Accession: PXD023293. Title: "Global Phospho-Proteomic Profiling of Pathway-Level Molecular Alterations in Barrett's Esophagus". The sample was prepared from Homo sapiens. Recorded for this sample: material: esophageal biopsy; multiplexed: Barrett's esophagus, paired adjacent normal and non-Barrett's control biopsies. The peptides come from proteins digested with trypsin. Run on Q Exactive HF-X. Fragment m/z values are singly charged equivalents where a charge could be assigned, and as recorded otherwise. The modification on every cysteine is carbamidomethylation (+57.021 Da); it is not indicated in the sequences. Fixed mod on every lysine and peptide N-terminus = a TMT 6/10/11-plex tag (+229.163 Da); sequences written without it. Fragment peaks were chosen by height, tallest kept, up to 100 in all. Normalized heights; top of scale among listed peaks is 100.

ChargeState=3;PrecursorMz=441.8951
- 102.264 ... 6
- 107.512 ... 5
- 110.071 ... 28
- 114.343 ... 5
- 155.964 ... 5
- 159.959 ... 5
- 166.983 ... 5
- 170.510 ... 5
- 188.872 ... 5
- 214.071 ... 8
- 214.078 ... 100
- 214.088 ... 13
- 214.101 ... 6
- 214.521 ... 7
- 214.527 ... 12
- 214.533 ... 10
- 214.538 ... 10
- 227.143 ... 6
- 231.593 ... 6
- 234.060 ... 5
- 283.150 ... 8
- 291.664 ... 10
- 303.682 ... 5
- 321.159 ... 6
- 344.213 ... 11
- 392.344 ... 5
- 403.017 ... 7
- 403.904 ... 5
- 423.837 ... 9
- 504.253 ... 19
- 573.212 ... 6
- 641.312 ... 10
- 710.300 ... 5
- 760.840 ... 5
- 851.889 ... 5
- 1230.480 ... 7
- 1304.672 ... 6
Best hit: NHTTHNQSR
Estimated probability: 0.98
Modifications: only the fixed ones | Theoretical neutral mass: 1322.6642 Da | Mass error: -0.6 ppm | Intensity explained: 24% | Cleavages seen: 4 of 8 | Source protein: Large ribosomal subunit protein eL29 (RPL29, P47914) | Neutral mass: 1322.663 Da
Assignments: y4 (504.253); y5 (641.312); y5++ (321.159); b1 (344.213); b3++ (291.664); b3-NH3++ (283.150); imm H (110.071)